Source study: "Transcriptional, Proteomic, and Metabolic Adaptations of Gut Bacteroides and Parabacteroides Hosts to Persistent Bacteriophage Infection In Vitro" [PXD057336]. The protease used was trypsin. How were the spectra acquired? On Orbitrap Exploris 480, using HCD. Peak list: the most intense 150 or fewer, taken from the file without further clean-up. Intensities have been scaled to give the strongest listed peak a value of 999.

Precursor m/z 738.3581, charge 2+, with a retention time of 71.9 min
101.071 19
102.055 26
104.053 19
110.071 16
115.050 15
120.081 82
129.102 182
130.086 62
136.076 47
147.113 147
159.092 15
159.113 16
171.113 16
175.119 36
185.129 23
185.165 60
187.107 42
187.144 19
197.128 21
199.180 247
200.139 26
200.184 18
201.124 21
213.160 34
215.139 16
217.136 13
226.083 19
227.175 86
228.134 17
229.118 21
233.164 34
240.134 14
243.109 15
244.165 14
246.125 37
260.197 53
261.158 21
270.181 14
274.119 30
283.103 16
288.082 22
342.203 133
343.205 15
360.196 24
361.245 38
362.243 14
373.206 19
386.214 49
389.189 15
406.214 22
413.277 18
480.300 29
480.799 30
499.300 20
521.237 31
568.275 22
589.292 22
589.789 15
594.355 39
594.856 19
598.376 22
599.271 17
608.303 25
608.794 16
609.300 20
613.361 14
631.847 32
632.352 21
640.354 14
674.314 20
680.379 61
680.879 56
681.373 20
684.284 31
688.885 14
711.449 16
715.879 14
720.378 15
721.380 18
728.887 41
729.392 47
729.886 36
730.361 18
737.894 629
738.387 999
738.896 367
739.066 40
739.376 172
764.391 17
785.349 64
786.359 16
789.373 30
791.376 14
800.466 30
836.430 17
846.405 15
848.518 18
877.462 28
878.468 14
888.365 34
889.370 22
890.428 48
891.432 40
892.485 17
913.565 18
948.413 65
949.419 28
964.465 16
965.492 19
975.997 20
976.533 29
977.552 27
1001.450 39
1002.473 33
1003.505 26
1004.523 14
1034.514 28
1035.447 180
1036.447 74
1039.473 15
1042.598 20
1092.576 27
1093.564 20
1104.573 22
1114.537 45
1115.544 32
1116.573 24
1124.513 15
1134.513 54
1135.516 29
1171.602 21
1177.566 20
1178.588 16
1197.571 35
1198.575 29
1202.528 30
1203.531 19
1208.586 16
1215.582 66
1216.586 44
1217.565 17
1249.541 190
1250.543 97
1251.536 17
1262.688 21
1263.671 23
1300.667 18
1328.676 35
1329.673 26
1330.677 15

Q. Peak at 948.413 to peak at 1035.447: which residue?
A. The two peaks differ by 87.034; this matches serine (S), residue mass 87.032.

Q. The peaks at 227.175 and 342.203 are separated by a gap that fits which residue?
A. Subtraction gives 115.028, which matches the residue mass of aspartate (D) (115.027).

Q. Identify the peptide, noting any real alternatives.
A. LIDVSYTYDQMK
Certainty: 99%

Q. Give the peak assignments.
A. imm. Q 101.07; imm. M 104.05; y1-H2O+ 129.10; y1-NH3+ 130.09; imm. Y 136.08; y1+ 147.11; a2+ 199.18; a2+ iso1 200.18; b2+ 227.18; b3+ 342.20; b3+ iso1 343.21; y3-NH3+ 389.19; y3+ 406.21; y4+ 521.24; y6+ 785.35; y6+ iso1 786.36; y7+ 948.41; y7+ iso1 949.42; y8+ 1035.45; y8+ iso1 1036.45; y9+ 1134.51; y9+ iso1 1135.52; y10+ 1249.54; y10+ iso1 1250.54; y10+ iso2 1251.54
Apparently also in the isolation window: VIGIDEHLVIPNR, 2+, precursor 737.92. Ions: y1+ 175.12; b2+ 213.16; b3+ 270.18; y3+ 386.21; y4+ 499.30; y6+ 711.45; b7+ 764.39; y8+ 977.55; y9+ 1092.58; y11+ 1262.69